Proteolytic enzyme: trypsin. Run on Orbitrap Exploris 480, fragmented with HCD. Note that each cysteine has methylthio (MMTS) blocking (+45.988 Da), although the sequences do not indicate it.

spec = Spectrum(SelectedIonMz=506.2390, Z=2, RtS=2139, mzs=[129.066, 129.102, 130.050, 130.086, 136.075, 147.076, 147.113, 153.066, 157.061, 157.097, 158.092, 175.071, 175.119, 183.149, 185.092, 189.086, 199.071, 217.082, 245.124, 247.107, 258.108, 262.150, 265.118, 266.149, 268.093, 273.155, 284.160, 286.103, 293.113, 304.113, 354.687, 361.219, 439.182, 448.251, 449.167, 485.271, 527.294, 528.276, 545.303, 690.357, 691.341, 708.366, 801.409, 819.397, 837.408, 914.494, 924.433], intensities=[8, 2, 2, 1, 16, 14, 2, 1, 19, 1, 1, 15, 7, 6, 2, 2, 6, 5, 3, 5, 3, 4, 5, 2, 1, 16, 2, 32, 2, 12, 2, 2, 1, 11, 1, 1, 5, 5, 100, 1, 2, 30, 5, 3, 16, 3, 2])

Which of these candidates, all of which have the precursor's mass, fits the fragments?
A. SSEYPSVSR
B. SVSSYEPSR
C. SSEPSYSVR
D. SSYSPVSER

Best fit: A

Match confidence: 0.99
Assignments: 545.303 (y5), 286.103 (b3-H2O), 708.366 (y6), 157.061 (b2-H2O), 273.155 (y5++), 837.408 (y7), 136.075 (immonium Y), 175.071 (b2), 147.076 (a2), 304.113 (b3), 448.251 (y4), 175.119 (y1), 199.071 (internal SE-H2O), 265.118 (internal EY-CO), 528.276 (y5-NH3), 217.082 (internal SE), 527.294 (y5-H2O), 262.150 (y2), 819.397 (y7-H2O), 245.124 (y2-NH3), 266.149 (internal PSV-H2O), 293.113 (internal EY), 354.687 (y6++), 185.092 (internal PS), 361.219 (y3), 284.160 (internal PSV), 189.086 (internal SE-CO), 924.433 (y8), 691.341 (y6-NH3), 690.357 (y6-H2O), 157.097 (internal PS-CO), 449.167 (b4-H2O), 158.092 (y1-NH3)